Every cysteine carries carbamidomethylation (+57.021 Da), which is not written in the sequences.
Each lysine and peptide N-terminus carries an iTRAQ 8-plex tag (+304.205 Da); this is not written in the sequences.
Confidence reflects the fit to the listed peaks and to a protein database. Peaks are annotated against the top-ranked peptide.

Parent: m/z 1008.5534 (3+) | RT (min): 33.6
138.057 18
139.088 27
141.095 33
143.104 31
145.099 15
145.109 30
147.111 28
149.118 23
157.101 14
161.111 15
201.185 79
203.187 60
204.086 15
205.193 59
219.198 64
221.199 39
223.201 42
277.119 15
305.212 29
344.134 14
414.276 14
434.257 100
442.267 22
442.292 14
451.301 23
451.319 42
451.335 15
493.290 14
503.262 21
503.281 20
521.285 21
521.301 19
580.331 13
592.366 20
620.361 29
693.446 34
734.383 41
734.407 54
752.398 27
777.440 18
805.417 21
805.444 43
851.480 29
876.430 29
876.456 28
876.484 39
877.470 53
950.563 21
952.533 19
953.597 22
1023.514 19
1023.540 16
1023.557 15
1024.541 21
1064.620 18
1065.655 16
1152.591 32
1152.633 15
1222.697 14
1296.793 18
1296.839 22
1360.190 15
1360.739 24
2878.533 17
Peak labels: [(451.32, "y1 +K"), (693.45, "y3 +LE"), (1296.79, "y6 +GNK"), (434.26, "b1 +E"), (521.29, "b2 +S"), (620.36, "b3 +V"), (734.41, "b4 +N"), (805.44, "b5 +A"), (876.48, "b6 +A"), (1023.54, "b7 +F"), (1152.59, "b8 +E"), (503.28, "b2-H2O"), (493.29, "a2"), (592.37, "a3"), (777.44, "a5"), (305.21, "cleaved tag")]
Shortlist:
* ESVNAAFEMTLTEGNKLEK	99%
Molecular formula: C111[13C]21H219N32[15N]3O42S
Calculated monoisotopic mass: 3022.6413 Da
Bonds covered: 11 of 18
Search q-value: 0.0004
Organism: Felis catus
Order taken from the database: M9-E13, G14-K16, L17-E18

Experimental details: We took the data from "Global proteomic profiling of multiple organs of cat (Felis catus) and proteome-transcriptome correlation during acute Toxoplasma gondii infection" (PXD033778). In terms of species, the sample is from Felis catus. Digestion was done with trypsin. Instrument | TripleTOF 5600.